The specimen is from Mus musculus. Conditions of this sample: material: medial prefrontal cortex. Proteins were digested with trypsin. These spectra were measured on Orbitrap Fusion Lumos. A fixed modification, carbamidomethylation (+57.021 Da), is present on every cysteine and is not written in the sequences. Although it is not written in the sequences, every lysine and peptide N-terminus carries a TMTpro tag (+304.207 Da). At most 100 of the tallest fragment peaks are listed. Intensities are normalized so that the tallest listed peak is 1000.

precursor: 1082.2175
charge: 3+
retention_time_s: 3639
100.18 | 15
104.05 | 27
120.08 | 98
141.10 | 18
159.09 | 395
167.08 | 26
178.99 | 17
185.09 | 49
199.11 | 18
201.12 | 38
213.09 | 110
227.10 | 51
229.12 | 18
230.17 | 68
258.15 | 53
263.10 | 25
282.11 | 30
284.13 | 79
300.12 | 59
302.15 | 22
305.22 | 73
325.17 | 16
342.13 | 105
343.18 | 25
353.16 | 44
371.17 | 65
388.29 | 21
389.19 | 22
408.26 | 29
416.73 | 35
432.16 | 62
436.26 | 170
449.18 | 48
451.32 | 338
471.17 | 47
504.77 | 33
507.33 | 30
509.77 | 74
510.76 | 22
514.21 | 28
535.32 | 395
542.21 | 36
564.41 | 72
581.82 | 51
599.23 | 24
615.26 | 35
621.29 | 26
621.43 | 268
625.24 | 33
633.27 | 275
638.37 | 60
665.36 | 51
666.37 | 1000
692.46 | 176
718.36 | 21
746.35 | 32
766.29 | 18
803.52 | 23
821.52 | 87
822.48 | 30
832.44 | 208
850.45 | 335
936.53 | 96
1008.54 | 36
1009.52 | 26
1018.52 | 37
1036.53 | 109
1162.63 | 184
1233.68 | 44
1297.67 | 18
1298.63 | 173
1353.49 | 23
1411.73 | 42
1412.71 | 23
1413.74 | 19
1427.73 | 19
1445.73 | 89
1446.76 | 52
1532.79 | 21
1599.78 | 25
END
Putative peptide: MVMPSWFDLMGLSPDAPEDEAGIK
Confidence: 99%
PTMs: only the fixed ones | Formula: C133[13C]14H228N28[15N]4O43S3 | Monoisotopic mass: 3243.6151 Da | Error: +4.8 ppm | Backbone bonds with an ion: 18 of 23 | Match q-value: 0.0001 | Source protein: Acyl-protein thioesterase 2 (Lypla2, Q9WTL7) | Position in protein: 70-93 | Precursor neutral mass: 3243.631 Da
Peak assignments:
imm M	104.05
imm F	120.08
imm W	159.09
internal PS-18	167.08
internal PS	185.09
internal PE-28	199.11
internal LS	201.12
internal PD	213.09
internal PE	227.10
internal DL	229.12
internal GLS	258.15
internal FD	263.10
internal SPD-18	282.11
internal PDA	284.13
internal SPD	300.12
internal LMG	302.15
intact tag	305.22
internal PED	342.13
internal MGLS	389.19
a1	408.26
b1	436.26
internal WFD	449.18
y1	451.32
internal PEDE	471.17
a2	507.33
b2	535.32
internal PEDEA	542.21
y2	564.41
y8^2	581.82
internal PEDEAG	599.23
y3	621.43
internal PSWFD	633.27
a3	638.37
b3	666.37
y4	692.46
internal PSWFDL	746.35
y5	821.52
b5-18	832.44
b5	850.45
y6	936.53
a6	1008.54
b6-18	1018.52
b6	1036.53
y8	1162.63
y9	1233.68
b8	1298.63
b9	1411.73
y11-18	1427.73
y11	1445.73
y12	1532.79
b11	1599.78